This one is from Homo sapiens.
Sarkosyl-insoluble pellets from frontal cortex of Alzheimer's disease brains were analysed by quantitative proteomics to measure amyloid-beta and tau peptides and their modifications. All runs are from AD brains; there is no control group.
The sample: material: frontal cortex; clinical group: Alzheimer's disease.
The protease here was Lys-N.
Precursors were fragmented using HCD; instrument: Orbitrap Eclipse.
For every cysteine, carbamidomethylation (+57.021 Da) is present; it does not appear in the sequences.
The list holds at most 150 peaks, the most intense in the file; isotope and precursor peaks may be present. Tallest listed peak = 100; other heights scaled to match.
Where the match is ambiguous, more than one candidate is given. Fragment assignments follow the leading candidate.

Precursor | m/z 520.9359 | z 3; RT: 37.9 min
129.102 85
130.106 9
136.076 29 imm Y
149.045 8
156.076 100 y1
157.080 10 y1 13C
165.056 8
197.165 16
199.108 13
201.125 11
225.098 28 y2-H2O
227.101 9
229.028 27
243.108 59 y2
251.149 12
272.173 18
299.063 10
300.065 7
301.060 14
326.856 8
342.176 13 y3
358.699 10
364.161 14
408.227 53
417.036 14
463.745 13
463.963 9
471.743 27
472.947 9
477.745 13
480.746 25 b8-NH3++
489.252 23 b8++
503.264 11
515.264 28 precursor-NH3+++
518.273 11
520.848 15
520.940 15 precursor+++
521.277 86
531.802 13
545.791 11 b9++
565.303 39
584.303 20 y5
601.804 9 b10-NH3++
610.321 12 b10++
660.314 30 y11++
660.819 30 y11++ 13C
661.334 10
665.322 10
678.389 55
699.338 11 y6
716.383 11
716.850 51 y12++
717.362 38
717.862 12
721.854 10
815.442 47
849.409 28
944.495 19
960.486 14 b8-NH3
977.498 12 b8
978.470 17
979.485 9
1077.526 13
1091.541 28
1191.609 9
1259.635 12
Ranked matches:
1) KLAREYTDLEVSH, probability 99%
Elemental formula: C68H109N19O23 | From protein: Reticulon-4 (RTN4, Q9NQC3) | Residues: 884-896 | Organism: Homo sapiens | Order taken from the database: A3-T7